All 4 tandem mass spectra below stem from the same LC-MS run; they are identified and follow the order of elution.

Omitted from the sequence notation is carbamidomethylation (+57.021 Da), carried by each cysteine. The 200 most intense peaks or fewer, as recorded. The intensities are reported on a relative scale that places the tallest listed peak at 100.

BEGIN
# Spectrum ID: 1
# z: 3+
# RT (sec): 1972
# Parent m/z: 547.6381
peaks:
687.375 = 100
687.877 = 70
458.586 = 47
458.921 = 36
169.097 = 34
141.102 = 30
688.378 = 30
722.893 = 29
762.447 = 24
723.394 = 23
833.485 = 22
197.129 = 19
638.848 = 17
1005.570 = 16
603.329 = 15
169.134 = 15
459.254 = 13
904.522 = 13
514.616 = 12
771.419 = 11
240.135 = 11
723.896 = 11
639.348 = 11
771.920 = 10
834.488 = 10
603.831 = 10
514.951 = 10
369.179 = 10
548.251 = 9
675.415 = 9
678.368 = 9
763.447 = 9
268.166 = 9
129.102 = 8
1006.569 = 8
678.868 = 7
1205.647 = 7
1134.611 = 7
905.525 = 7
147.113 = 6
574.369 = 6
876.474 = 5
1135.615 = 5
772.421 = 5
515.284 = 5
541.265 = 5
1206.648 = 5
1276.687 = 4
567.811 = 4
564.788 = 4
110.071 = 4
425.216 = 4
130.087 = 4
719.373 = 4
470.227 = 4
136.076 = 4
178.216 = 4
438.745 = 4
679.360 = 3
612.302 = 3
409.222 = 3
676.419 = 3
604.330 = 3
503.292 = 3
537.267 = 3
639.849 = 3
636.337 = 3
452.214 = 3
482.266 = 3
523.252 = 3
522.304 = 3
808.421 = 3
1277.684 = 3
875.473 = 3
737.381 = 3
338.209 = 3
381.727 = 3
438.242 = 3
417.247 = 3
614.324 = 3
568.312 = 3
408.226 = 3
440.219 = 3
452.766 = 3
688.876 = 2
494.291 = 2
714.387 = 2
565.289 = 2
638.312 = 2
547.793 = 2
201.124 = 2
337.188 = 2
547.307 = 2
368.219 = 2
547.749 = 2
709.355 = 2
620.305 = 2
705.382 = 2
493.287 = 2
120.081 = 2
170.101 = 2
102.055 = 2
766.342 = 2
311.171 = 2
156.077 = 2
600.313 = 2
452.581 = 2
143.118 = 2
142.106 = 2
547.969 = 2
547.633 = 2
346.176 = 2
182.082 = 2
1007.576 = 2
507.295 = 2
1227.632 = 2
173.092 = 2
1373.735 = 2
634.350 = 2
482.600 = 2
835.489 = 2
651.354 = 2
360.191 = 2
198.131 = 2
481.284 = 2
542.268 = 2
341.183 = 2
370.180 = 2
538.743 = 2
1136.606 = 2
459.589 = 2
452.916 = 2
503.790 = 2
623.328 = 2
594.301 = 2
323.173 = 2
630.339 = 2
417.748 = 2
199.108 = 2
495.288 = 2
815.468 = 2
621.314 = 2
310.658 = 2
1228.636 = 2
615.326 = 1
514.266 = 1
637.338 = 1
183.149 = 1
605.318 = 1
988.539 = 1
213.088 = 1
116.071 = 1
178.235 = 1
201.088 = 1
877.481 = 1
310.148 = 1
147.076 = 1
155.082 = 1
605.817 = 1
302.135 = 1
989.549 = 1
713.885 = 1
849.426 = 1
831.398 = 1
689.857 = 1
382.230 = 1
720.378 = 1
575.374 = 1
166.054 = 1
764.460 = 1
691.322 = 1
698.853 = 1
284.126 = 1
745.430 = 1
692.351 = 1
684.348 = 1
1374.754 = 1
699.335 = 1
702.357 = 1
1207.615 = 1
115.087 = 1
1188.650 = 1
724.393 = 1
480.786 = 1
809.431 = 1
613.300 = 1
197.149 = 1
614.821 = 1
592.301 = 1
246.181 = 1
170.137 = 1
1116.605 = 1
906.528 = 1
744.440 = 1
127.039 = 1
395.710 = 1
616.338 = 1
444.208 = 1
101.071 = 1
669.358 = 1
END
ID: VPAPAAETAASTARTVK, probability 0.99
Molecular formula: C70H121N21O24; Mass error: +1.9 ppm; Matched intensity: 82%; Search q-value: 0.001
Assignments:
102.055 immonium E
129.102 y(1)-H2O+
130.087 y(1)-NH3+
141.102 internal-PA-CO
142.106 internal-PA-CO isotope
147.113 y(1)+
155.082 internal-TA-H2O
169.097 internal-PA
169.134 a(2)+
170.101 internal-PA isotope
170.137 a(2)+ isotope
173.092 internal-TA
197.129 b(2)+
198.131 b(2)+ isotope
201.088 internal-AE
201.124 internal-TV
240.135 internal-APA
246.181 y(2)+
268.166 b(3)+
284.126 internal-AET-H2O
302.135 internal-AET
311.171 internal-APAA
337.188 internal-PAPA
338.209 y(6)++
369.179 internal-PAAE
370.180 internal-PAAE isotope
381.727 y(7)++
382.230 y(7)++ isotope
408.226 internal-PAPAA
417.247 y(8)++
417.748 y(8)++ isotope
452.766 y(9)++
458.586 y(14)+++
458.921 y(14)+++ isotope
459.254 y(14)+++ 2nd isotope
459.589 y(14)+++ 3rd isotope
470.227 internal-PAAET
482.266 y(15)+++
482.600 y(15)+++ isotope
503.292 y(10)++
503.790 y(10)++ isotope
507.295 b(6)+
514.616 y(16)+++
514.951 y(16)+++ isotope
515.284 y(16)+++ 2nd isotope
537.267 internal-PAPAAE
541.265 internal-PAAETA
542.268 internal-PAAETA isotope
567.811 y(11)++
568.312 y(11)++ isotope
574.369 y(5)+
575.374 y(5)+ isotope
603.329 y(12)++
603.831 y(12)++ isotope
604.330 y(12)++ 2nd isotope
630.339 y(13)-NH3++
636.337 b(7)+
637.338 b(7)+ isotope
638.848 y(13)++
639.348 y(13)++ isotope
639.849 y(13)++ 2nd isotope
675.415 y(6)+
676.419 y(6)+ isotope
678.368 y(14)-H2O++
678.868 y(14)-H2O++ isotope
687.375 y(14)++
687.877 y(14)++ isotope
688.378 y(14)++ 2nd isotope
688.876 y(14)++ 3rd isotope
689.857 b(15)-NH3++
713.885 y(15)-H2O++
719.373 b(8)-H2O+
720.378 b(8)-H2O+ isotope
722.893 y(15)++
723.394 y(15)++ isotope
723.896 y(15)++ 2nd isotope
724.393 y(15)++ 3rd isotope
737.381 b(8)+
744.440 y(7)-H2O+
762.447 y(7)+
763.447 y(7)+ isotope
771.419 y(16)++
771.920 y(16)++ isotope
772.421 y(16)++ 2nd isotope
808.421 b(9)+
809.431 b(9)+ isotope
815.468 y(8)-H2O+
833.485 y(8)+
834.488 y(8)+ isotope
835.489 y(8)+ 2nd isotope
904.522 y(9)+
905.525 y(9)+ isotope
906.528 y(9)+ 2nd isotope
988.539 y(10)-NH3+
989.549 y(10)-NH3+ isotope
1005.570 y(10)+
1006.569 y(10)+ isotope
1007.576 y(10)+ 2nd isotope
1116.605 y(11)-H2O+
1134.611 y(11)+
1135.615 y(11)+ isotope
1205.647 y(12)+
1206.648 y(12)+ isotope
1276.687 y(13)+
1277.684 y(13)+ isotope
1373.735 y(14)+

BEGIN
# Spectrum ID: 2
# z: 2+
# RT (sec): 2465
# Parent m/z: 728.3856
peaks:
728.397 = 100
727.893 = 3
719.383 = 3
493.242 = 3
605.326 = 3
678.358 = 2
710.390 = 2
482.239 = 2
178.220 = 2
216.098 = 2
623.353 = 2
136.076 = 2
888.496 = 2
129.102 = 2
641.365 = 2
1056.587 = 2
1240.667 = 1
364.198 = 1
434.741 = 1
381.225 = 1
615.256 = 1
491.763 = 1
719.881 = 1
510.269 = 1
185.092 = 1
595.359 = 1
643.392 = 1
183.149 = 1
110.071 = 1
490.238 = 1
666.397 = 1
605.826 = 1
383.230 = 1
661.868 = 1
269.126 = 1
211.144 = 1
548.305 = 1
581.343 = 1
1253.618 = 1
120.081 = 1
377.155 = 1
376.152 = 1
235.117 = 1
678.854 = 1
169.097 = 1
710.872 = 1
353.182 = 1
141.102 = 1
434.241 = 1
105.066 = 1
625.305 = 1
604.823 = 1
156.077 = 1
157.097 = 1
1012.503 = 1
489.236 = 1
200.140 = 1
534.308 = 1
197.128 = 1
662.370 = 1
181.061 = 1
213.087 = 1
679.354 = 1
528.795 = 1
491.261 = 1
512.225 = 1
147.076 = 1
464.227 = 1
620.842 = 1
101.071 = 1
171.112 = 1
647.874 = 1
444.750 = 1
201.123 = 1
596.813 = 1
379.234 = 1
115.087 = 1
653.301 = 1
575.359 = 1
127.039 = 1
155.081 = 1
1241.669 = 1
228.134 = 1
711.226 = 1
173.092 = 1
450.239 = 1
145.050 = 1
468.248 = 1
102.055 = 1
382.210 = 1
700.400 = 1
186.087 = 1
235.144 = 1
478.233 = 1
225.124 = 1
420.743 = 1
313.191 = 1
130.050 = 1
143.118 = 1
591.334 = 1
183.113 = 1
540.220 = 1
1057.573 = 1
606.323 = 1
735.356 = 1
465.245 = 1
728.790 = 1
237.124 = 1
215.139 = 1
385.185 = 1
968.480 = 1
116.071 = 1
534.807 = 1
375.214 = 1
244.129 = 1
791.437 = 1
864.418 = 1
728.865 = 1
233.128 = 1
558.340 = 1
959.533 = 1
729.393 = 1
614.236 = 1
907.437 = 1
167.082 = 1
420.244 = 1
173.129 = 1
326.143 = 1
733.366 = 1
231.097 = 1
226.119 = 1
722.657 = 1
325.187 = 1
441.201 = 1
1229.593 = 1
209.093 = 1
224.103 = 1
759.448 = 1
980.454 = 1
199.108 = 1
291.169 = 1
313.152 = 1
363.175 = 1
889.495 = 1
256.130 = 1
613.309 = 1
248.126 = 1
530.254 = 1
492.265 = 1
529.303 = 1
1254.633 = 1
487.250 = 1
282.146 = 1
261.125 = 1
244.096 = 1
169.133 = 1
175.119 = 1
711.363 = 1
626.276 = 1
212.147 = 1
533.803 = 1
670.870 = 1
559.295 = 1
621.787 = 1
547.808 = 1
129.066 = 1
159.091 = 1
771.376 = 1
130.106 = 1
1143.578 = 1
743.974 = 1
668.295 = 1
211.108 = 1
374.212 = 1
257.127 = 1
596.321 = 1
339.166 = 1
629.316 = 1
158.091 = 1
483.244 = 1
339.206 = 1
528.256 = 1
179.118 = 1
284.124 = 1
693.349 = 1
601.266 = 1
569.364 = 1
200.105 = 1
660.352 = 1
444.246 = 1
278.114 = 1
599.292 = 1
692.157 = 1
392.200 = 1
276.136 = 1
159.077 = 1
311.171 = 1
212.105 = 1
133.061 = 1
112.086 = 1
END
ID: SQPSPAPLPVPHQT, probability 0.99
Molecular formula: C65H102N18O20; Mass error: +3.3 ppm; Matched intensity: 12%; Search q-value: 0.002
Assignments:
101.071 immonium Q
102.055 y(1)-H2O+
110.071 immonium H
216.098 b(2)+
231.097 y(2)-NH3+
248.126 y(2)+
256.130 internal-SPA
282.146 internal-PSP
313.152 b(3)+
353.182 internal-PSPA
363.175 internal-PHQ
379.234 internal-PAPL
385.185 y(3)+
444.750 y(8)++
450.239 internal-PSPAP
464.227 y(4)-H2O+
482.239 y(4)+
483.244 y(4)+ isotope
528.795 y(10)++
559.295 internal-PVPHQ
575.359 internal-PAPLPV
604.823 b(12)++
620.842 y(12)++
660.352 y(6)-H2O+
678.358 y(6)+
719.383 precursor-H2O++
719.881 precursor-H2O++ isotope
791.437 y(7)+
888.496 y(8)+
889.495 y(8)+ isotope
959.533 y(9)+
1056.587 y(10)+
1240.667 y(12)+
1241.669 y(12)+ isotope

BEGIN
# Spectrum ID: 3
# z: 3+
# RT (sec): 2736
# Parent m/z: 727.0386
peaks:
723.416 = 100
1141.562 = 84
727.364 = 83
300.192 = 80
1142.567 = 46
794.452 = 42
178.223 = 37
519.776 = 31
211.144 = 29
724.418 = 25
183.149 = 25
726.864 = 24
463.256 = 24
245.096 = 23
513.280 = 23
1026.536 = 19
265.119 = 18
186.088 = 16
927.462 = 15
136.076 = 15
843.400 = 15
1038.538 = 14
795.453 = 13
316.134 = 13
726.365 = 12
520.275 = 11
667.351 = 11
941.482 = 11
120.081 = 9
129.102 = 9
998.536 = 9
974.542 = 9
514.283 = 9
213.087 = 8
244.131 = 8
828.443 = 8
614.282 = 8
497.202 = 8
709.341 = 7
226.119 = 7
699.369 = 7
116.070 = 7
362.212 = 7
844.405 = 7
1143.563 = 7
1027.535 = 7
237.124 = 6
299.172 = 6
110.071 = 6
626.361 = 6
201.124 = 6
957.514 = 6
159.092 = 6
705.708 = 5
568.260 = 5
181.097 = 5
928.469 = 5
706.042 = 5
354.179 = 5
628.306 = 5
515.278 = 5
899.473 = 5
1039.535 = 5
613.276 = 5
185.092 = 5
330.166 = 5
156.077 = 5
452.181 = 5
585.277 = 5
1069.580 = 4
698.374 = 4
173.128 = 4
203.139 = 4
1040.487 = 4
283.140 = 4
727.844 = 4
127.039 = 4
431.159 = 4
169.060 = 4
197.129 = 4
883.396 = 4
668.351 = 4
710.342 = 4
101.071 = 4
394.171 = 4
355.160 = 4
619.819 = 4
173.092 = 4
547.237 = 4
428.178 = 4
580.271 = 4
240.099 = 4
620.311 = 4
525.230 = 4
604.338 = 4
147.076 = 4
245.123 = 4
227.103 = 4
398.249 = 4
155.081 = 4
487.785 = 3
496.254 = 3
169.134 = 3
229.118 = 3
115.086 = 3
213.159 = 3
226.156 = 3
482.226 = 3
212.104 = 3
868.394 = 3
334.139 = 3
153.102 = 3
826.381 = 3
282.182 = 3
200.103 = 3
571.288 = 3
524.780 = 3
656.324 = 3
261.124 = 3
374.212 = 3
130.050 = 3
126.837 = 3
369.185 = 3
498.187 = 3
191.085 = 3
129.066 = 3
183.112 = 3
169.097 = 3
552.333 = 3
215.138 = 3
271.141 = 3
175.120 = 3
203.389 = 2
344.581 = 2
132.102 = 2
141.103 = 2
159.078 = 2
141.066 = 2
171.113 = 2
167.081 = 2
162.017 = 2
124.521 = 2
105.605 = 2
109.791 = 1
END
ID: ANLPRDPYVDPM[Oxidation]APLPRSGP, probability 0.99
Molecular formula: C96H151N27O29S; Mass error: +2.2 ppm; Matched intensity: 53%; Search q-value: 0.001
Assignments:
116.070 y(1)+
136.076 immonium Y
141.103 internal-AP-CO
155.081 y(2)-H2O+
169.060 b(2)-NH3+
169.097 internal-AP
173.092 y(2)+
183.149 internal-LP-CO
185.092 internal-DP-CO
186.088 b(2)+
200.103 y(4)-NH3++
211.144 internal-LP
213.087 internal-DP
245.096 internal-PM[Oxidation]
261.124 internal-PY
282.182 internal-APL
299.172 b(3)+
316.134 internal-PM[Oxidation]A
362.212 y(7)++
431.159 internal-DPM[Oxidation]A
496.254 y(5)-NH3+
513.280 y(5)+
514.283 y(5)+ isotope
519.776 y(10)++
520.275 y(10)++ isotope
552.333 b(5)+
571.288 b(10)++
619.819 b(11)++
626.361 y(6)+
667.351 b(6)+
668.351 b(6)+ isotope
705.708 precursor-CH4SO+++
706.042 precursor-CH4SO+++ isotope
723.416 y(7)+
724.418 y(7)+ isotope
794.452 y(8)+
795.453 y(8)+ isotope
899.473 a(8)+
927.462 b(8)+
928.469 b(8)+ isotope
941.482 y(9)+
974.542 y(10)-CH4SO+
998.536 a(9)+
1026.536 b(9)+
1027.535 b(9)+ isotope
1038.538 y(10)+
1039.535 y(10)+ isotope
1141.562 b(10)+
1142.567 b(10)+ isotope
1143.563 b(10)+ 2nd isotope

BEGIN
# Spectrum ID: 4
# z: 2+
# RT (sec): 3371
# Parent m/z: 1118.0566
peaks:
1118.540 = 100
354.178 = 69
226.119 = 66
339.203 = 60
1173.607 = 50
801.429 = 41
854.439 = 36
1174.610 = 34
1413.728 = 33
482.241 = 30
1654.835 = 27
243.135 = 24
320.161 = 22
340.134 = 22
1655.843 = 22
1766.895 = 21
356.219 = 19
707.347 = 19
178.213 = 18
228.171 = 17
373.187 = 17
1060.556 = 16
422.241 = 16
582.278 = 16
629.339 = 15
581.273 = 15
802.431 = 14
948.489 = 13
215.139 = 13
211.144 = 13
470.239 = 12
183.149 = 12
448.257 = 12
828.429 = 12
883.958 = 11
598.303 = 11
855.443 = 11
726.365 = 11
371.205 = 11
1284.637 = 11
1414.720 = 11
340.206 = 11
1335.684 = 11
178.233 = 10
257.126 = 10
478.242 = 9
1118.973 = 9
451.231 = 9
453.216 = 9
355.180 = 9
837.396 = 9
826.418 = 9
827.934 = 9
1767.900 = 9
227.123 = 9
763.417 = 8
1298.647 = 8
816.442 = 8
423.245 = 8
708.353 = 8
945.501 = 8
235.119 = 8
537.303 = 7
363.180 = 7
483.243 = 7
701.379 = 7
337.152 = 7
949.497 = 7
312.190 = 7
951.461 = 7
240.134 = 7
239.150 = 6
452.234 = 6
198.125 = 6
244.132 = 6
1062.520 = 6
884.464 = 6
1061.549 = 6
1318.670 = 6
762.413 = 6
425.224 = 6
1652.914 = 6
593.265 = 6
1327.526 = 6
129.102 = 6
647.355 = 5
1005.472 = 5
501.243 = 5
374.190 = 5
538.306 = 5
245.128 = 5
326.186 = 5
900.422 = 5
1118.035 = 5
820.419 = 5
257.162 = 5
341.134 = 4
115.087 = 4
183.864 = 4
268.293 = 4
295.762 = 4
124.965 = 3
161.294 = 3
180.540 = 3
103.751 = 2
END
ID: [Gln->pyro-Glu]-QMPLQPQQQPQFPQQKPFG, probability 0.90
Molecular formula: C102H151N27O28S; Mass error: +2.0 ppm; Matched intensity: 39%; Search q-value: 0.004
Assignments:
320.161 y(3)+
339.203 internal-PLQ
340.134 b(3)+
340.206 internal-PLQ isotope
341.134 b(3)+ isotope
354.178 internal-QPQ
355.180 internal-QPQ isotope
373.187 internal-PQF
374.190 internal-PQF isotope
425.224 a(4)+
448.257 y(4)+
453.216 b(4)+
470.239 internal-PQFP
501.243 internal-QPQF
581.273 b(5)+
598.303 internal-PQFPQ
707.347 internal-PQQQPQ
708.353 internal-PQQQPQ isotope
801.429 y(7)+
802.431 y(7)+ isotope
827.934 y(14)++
828.429 y(14)++ isotope
948.489 y(8)+
949.497 y(8)+ isotope
1062.520 b(9)+
1173.607 y(10)+
1174.610 y(10)+ isotope
1284.637 y(11)-NH3+
1654.835 y(14)+
1655.843 y(14)+ isotope

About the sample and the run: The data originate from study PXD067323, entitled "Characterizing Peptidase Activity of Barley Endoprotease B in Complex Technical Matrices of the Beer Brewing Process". The study's record names Hordeum vulgare subsp. vulgare and Komagataella phaffii. The peptides were measured without protease digestion. The mass spectrometer used was Orbitrap Fusion Lumos, with HCD as the fragmentation method.